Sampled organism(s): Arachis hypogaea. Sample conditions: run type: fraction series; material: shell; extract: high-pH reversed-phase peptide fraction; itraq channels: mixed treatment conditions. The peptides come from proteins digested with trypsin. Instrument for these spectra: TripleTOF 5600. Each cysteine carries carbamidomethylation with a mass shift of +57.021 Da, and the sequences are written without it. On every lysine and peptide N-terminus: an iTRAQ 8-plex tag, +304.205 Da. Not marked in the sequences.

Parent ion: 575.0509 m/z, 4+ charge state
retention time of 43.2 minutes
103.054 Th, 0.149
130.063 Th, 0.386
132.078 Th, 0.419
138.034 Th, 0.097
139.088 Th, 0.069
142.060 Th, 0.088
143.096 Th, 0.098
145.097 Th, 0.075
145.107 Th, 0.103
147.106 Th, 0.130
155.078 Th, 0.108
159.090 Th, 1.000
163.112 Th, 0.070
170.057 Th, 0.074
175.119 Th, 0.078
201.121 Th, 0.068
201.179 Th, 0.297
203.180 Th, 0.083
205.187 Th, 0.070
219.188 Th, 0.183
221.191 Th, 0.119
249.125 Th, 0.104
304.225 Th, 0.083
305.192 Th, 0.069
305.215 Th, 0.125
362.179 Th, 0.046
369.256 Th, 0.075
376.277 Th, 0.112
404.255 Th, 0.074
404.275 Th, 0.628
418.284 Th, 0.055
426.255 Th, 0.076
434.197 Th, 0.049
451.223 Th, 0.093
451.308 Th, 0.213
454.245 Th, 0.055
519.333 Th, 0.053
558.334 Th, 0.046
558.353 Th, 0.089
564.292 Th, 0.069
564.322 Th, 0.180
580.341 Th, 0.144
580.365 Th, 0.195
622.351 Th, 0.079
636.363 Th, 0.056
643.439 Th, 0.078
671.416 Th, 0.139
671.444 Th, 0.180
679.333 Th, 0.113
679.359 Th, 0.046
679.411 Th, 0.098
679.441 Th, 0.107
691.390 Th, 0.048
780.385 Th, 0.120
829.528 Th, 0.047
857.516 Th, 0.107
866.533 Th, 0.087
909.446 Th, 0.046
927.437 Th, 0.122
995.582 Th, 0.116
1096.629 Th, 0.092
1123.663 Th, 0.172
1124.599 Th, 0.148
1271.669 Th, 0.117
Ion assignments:
175.12: y1
369.26: b1 2+
434.20: y3-NH3
451.22: y3
564.32: y4
636.36: b5 2+
679.33: y5
780.39: y6
866.53: b2
909.45: y7-H2O
927.44: y7
995.58: b3
1096.63: a4
1124.60: b4
1271.67: b5
Best match: KEEEFVFTDIFER (very strong, 99%)
Error: -19.8 ppm | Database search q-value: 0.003 | Observed mass: 2296.174 Da | Order not shown by the fragments: F11-E12